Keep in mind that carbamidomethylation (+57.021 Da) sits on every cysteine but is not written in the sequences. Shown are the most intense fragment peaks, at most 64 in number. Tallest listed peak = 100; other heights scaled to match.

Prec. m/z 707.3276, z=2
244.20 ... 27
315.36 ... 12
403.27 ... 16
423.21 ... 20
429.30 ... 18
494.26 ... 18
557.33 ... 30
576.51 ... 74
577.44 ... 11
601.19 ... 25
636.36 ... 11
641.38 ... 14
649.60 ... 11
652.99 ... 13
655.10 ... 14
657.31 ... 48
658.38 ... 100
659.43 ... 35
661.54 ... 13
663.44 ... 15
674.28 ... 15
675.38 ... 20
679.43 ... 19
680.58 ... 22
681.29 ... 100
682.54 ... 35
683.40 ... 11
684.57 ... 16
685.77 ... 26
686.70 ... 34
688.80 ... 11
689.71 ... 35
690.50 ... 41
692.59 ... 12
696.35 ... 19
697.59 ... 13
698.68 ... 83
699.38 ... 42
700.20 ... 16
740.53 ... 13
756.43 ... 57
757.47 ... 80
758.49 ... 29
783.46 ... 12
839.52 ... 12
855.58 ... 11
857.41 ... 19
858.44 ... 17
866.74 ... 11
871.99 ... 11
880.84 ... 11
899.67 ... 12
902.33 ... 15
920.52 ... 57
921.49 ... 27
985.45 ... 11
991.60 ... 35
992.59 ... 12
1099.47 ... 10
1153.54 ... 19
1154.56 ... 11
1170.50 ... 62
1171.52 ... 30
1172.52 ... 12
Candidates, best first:
1) DFCAYVTQNAPK, 0.99
Backbone bonds with an ion: 9 of 11 | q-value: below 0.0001 | Neutral mass: 1412.641 Da | Residues whose order the peaks leave open: D1-F2, P11-K12
Marked peaks: {"y2+": 244.20, "y3+": 315.36, "b3+": 423.21, "y4+": 429.30, "b4+": 494.26, "y5+": 557.33, "y10++": 576.51, "b5+": 657.31, "y6+": 658.38, "y6+ M+1": 659.43, "p-H2O++": 698.68, "b6+": 756.43, "y7+": 757.47, "y7+ M+1": 758.49, "b7+": 857.41, "y8+": 920.52, "y8+ M+1": 921.49, "b8+": 985.45, "y9+": 991.60, "y9+ M+1": 992.59, "b9+": 1099.47, "b10-NH3+": 1153.54, "b10-NH3+ M+1": 1154.56, "b10+": 1170.50, "b10+ M+1": 1171.52}

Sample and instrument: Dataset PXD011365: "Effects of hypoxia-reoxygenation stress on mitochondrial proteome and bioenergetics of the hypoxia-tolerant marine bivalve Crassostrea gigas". The analysed material came from Magallana gigas. Sample details: material: gill mitochondria; extract: phosphoprotein-enriched mitochondrial proteins. Digestion of the proteins employed trypsin. Fragment tolerance: 0.5 m/z.